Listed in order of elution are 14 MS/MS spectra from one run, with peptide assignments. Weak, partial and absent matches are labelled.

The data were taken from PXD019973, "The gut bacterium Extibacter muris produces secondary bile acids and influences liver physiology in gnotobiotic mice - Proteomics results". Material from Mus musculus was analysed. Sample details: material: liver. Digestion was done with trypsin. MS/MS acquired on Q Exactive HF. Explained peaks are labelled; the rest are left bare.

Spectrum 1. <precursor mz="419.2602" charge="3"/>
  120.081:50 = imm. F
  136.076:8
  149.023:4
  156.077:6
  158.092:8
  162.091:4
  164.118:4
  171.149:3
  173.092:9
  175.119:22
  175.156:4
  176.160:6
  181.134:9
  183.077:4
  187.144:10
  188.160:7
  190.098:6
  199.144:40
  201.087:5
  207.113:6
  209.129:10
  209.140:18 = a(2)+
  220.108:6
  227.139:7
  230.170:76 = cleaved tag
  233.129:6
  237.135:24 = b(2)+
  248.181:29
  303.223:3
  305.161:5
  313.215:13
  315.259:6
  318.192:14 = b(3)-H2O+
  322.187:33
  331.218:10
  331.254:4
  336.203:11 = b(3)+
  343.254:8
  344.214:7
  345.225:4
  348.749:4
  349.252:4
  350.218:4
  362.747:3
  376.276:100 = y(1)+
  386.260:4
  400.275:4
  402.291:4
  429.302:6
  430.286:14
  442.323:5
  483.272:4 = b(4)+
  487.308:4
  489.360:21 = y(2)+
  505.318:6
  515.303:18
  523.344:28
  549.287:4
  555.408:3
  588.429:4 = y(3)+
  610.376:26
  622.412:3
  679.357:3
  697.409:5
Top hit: HVVFGQVIK[TMT6plex] (0.98)
Modifications: a TMT 6/10/11-plex tag on K9 | Precursor error: -5.1 ppm

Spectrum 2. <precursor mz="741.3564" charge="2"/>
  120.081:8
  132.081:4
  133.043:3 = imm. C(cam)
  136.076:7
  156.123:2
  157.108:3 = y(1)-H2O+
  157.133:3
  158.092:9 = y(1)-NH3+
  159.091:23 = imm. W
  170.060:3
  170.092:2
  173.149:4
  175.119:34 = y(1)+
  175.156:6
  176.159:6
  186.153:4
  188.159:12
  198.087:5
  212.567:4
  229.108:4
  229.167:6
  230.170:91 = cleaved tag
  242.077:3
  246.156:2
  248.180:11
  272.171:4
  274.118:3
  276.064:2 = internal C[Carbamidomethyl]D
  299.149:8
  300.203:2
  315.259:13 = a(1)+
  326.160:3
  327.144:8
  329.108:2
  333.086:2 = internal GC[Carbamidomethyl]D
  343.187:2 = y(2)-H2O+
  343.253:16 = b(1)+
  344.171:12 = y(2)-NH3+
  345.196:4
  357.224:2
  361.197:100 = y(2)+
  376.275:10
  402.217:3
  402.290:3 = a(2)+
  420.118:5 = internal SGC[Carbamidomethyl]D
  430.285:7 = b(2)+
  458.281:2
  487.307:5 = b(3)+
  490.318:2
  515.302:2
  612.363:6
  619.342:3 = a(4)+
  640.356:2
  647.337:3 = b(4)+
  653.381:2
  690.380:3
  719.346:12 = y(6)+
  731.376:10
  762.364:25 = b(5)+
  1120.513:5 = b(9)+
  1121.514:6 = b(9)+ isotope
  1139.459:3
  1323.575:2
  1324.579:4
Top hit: [TMT6plex]-LSGC[Carbamidomethyl]DVGSDWR via the M+1 peak (0.99)
Modifications: a TMT 6/10/11-plex tag on the N-terminus and carbamidomethylation on C4

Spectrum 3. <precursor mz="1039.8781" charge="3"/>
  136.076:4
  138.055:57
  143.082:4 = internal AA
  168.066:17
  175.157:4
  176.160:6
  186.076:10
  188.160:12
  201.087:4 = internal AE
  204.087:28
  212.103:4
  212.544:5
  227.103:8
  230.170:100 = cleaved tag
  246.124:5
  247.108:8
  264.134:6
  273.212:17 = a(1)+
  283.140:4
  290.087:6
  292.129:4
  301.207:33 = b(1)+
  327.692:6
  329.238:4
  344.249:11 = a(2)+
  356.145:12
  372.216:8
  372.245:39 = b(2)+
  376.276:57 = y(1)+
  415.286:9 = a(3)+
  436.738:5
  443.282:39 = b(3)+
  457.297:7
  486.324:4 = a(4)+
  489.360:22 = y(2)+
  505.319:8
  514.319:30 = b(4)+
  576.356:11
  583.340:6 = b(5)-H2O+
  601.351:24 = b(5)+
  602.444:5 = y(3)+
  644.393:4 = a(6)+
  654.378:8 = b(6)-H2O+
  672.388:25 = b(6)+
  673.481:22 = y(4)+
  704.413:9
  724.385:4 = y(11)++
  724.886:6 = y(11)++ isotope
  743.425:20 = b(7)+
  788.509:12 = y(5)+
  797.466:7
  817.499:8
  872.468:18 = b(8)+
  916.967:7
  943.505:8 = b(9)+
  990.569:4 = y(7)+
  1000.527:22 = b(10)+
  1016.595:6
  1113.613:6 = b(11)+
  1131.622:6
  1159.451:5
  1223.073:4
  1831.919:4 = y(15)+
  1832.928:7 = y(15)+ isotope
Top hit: [TMT6plex]-AAAASAAEAGIATPGTEGERDSDDALLK[TMT6plex] via the M+1 peak (0.90)
Modifications: a TMT 6/10/11-plex tag on the N-terminus and a TMT 6/10/11-plex tag on K28

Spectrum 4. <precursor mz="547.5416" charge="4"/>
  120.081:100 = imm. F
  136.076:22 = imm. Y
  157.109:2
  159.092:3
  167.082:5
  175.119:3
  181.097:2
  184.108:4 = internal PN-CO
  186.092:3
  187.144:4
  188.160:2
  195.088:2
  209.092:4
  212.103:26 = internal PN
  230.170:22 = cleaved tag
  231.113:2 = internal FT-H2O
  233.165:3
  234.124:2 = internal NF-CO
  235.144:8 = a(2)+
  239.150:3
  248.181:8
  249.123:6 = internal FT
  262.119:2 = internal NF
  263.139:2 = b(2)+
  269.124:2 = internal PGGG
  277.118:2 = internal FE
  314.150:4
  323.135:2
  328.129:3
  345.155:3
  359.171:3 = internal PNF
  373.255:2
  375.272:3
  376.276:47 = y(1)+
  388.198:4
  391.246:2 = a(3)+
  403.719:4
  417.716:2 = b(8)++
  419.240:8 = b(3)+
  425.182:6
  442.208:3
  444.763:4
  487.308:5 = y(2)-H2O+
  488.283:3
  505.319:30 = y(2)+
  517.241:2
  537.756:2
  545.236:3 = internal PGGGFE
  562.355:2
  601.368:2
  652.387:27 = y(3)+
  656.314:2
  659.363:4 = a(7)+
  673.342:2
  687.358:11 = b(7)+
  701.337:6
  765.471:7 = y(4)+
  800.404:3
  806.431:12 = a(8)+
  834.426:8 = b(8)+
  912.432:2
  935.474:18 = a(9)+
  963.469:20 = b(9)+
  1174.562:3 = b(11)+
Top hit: YVRPGGGFEPNFTLFEK[TMT6plex] (0.99)
Modifications: a TMT 6/10/11-plex tag on K17 | Precursor error: +0.4 ppm

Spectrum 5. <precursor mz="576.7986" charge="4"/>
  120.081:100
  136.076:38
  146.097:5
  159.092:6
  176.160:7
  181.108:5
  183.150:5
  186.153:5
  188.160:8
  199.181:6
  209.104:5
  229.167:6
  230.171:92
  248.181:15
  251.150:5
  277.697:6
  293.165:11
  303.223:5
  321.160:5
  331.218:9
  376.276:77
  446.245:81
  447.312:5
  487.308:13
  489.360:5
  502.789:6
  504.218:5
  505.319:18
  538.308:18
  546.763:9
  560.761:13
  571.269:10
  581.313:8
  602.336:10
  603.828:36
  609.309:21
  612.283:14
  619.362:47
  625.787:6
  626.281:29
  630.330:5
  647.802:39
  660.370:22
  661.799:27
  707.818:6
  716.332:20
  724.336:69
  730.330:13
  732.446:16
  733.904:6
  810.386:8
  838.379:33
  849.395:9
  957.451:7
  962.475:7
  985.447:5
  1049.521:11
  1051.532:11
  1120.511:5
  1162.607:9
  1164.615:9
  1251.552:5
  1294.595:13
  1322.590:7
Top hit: none found

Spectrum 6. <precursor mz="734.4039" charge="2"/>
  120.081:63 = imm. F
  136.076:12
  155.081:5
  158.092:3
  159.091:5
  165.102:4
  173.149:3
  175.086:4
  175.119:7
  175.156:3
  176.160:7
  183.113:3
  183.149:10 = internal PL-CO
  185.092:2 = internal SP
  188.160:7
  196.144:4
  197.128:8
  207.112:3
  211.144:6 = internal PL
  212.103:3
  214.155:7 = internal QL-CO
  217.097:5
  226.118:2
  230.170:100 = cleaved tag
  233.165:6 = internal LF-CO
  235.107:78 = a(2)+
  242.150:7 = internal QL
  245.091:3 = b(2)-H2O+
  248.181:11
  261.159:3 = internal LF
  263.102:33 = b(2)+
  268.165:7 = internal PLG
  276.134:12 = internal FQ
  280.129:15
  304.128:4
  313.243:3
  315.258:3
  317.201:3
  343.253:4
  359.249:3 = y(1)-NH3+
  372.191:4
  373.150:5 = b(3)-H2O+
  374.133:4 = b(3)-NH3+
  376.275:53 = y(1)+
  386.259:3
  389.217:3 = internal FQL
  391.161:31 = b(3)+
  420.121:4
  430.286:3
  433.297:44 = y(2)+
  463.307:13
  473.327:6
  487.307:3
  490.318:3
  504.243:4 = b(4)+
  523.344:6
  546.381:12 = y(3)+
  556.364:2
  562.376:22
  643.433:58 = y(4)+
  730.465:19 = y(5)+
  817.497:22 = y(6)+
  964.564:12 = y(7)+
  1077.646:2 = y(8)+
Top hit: DFQLFSSPLGK[TMT6plex] (0.99)
Modifications: a TMT 6/10/11-plex tag on K11 | Precursor error: -2.7 ppm

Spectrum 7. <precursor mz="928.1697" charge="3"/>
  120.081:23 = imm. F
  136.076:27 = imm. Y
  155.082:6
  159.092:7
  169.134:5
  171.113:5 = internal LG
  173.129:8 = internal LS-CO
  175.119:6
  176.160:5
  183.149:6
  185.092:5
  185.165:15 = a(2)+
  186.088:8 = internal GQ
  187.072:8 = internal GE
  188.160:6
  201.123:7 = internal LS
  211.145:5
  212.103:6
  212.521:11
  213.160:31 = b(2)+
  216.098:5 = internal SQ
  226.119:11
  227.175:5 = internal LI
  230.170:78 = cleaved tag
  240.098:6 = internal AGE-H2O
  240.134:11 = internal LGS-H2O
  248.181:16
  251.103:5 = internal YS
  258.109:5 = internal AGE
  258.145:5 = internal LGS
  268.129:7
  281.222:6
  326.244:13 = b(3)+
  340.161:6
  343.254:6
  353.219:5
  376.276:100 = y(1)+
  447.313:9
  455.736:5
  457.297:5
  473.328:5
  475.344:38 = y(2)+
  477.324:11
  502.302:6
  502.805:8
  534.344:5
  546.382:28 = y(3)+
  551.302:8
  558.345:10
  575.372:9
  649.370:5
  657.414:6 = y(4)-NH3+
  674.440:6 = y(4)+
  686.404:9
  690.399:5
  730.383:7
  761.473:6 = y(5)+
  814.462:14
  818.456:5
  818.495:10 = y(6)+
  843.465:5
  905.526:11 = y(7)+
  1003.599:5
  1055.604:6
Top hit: VLILGSGGLSIGQAGEFDYSGSQAVK[TMT6plex] (0.90)
Modifications: a TMT 6/10/11-plex tag on K26 | Precursor error: +4.3 ppm

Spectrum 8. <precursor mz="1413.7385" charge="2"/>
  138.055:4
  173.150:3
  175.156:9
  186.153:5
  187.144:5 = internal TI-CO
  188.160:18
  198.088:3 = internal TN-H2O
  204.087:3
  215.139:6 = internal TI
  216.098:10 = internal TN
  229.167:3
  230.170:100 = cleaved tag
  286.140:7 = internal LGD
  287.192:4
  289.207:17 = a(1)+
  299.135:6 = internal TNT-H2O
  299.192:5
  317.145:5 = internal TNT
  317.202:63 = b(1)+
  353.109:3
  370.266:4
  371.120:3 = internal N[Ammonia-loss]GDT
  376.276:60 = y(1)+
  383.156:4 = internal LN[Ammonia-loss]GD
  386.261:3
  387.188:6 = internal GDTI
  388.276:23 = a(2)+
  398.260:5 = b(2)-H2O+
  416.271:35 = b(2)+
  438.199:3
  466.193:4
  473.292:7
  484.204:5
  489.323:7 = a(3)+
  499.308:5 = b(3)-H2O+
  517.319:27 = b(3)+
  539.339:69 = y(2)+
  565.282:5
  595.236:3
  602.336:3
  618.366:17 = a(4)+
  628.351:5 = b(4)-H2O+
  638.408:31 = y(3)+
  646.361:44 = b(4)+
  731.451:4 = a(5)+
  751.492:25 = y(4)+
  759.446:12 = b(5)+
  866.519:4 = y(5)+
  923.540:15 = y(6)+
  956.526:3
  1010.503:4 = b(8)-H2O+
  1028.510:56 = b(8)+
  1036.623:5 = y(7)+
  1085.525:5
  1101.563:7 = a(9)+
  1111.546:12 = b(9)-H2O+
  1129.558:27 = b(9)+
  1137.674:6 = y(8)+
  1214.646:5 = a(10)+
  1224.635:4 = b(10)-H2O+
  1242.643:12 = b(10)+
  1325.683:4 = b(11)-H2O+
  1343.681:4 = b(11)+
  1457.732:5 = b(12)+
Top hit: [TMT6plex]-SVTELN[Ammonia-loss]GDTITNTMTLGDIVYK[TMT6plex] (0.70) / none of these (0.30)

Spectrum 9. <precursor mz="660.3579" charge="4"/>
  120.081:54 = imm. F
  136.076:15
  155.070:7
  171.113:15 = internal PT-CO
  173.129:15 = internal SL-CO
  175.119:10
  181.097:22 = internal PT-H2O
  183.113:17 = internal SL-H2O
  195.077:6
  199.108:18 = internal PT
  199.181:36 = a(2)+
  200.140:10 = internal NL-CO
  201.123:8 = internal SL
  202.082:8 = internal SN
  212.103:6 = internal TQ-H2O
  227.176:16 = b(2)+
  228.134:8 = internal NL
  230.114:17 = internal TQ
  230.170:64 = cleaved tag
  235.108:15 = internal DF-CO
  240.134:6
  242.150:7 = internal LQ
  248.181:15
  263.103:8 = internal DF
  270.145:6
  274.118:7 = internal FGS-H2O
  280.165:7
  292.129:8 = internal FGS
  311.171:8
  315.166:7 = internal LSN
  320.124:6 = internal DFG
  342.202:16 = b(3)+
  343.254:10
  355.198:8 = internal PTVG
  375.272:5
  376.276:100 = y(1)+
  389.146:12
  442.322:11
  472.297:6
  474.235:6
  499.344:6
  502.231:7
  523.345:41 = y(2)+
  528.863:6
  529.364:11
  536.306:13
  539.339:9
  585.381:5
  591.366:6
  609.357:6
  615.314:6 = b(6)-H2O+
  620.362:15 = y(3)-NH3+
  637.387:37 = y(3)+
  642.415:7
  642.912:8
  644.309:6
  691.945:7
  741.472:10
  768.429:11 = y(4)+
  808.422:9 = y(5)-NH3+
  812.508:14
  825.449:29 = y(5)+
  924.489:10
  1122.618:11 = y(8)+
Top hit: LLDFGSLSNLQVTQPTVGMNFK[TMT6plex] (0.90)
Modifications: a TMT 6/10/11-plex tag on K22 | Precursor error: -0.5 ppm

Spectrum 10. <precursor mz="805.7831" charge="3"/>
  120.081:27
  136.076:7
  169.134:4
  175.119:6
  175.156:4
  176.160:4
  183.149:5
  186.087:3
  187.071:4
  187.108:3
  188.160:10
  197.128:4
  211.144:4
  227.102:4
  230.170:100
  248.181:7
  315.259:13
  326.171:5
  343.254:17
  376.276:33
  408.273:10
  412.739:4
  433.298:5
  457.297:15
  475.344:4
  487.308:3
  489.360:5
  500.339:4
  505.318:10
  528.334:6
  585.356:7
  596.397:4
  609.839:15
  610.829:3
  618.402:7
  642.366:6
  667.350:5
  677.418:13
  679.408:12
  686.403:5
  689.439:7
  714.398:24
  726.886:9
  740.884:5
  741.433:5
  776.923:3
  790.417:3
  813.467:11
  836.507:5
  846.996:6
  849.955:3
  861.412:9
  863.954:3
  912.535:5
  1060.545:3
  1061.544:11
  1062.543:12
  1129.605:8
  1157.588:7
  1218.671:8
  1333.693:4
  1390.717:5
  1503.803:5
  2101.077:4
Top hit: no reliable match

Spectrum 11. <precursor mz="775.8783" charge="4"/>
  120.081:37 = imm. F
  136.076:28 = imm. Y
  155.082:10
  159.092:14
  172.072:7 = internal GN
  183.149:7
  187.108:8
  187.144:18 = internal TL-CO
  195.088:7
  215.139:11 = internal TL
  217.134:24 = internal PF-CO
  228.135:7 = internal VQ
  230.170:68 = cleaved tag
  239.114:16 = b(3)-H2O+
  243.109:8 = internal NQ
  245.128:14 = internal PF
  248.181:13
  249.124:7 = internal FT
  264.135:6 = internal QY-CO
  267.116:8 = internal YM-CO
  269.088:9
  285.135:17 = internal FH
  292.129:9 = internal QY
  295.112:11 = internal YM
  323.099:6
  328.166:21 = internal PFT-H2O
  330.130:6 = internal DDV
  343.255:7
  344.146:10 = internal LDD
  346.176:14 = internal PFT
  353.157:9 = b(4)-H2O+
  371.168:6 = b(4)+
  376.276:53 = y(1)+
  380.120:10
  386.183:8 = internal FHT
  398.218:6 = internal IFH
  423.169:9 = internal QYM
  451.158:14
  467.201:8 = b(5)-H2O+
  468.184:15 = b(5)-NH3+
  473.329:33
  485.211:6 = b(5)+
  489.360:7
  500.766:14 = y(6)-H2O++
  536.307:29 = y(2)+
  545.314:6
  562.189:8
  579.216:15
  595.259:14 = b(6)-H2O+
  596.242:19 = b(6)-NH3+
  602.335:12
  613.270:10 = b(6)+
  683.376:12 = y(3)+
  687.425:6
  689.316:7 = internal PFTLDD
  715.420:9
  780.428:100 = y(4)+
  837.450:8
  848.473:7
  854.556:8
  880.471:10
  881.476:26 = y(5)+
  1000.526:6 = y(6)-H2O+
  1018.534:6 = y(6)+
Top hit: QAGNNQPFTLDDVQYMIFHTPFC[Carbamidomethyl]K[TMT6plex] (0.90)
Modifications: carbamidomethylation on C23 and a TMT 6/10/11-plex tag on K24 | Precursor error: +1.8 ppm

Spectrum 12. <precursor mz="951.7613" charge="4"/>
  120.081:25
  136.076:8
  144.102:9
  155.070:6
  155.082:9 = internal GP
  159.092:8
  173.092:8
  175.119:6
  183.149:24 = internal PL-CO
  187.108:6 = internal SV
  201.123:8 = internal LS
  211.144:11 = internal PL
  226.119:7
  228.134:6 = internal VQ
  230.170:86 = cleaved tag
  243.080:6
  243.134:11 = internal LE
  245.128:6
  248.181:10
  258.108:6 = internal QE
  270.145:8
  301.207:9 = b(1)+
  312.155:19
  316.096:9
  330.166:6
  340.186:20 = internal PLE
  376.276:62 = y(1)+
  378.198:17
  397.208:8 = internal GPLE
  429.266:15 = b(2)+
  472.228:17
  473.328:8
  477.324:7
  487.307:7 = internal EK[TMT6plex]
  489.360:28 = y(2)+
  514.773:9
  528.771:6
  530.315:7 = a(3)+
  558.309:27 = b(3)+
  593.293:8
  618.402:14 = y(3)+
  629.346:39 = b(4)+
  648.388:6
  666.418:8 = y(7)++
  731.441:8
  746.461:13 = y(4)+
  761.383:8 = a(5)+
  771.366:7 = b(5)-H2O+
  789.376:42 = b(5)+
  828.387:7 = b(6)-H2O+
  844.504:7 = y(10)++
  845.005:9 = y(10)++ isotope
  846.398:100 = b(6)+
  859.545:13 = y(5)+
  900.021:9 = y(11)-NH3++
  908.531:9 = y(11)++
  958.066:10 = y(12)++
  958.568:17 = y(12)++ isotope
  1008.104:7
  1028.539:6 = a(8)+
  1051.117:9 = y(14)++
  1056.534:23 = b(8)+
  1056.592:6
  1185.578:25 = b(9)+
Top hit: [TMT6plex]-AQEAC[Carbamidomethyl]GPLEMDSALSVVQNLEK[TMT6plex]DLQEIK[TMT6plex] via the M+1 peak (0.99)
Modifications: a TMT 6/10/11-plex tag on the N-terminus, carbamidomethylation on C5, a TMT 6/10/11-plex tag on K22 and a TMT 6/10/11-plex tag on K28

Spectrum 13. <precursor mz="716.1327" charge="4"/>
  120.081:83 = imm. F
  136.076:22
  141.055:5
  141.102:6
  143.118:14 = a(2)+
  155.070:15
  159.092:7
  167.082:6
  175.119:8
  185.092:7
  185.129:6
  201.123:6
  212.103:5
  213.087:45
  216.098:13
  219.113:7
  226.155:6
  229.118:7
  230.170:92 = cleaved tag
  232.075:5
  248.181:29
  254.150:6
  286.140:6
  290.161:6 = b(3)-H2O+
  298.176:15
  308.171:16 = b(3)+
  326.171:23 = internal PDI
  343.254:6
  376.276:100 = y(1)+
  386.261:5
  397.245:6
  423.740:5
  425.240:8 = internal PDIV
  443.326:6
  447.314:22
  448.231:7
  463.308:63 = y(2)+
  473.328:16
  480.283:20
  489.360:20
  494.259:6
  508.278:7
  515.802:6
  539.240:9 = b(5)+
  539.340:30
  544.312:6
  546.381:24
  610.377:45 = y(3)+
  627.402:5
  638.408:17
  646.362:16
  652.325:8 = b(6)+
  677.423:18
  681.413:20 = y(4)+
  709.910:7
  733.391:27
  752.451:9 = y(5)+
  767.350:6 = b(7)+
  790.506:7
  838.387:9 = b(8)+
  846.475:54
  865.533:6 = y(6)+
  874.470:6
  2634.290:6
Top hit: GIHC[Carbamidomethyl]AIDASQTPDIVFASILAAFSK[TMT6plex] (0.90)
Modifications: carbamidomethylation on C4 and a TMT 6/10/11-plex tag on K25 | Precursor error: +0.7 ppm

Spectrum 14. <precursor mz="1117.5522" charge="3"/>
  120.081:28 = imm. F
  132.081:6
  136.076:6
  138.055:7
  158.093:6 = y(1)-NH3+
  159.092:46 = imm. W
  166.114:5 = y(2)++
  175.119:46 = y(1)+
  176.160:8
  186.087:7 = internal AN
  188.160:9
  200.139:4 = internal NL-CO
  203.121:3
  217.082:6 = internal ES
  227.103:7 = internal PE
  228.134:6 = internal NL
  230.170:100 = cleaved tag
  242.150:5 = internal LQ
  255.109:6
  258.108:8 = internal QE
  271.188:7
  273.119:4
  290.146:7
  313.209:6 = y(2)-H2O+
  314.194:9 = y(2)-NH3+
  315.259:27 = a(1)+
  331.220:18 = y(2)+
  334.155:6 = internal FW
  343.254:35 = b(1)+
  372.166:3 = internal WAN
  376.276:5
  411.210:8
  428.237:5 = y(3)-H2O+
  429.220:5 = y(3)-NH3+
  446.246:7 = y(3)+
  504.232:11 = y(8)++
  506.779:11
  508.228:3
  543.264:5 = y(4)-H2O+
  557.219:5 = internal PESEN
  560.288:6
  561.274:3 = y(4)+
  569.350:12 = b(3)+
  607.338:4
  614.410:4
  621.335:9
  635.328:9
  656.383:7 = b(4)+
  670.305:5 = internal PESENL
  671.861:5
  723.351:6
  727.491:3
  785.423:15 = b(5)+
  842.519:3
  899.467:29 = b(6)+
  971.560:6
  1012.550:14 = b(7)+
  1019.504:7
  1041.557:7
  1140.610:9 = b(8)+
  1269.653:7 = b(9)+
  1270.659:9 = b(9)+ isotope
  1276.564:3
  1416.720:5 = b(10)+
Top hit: [TMT6plex]-LPESENLQEFWANLIGGVDMVTDDDRR via the M+2 peak (0.95)
Modifications: a TMT 6/10/11-plex tag on the N-terminus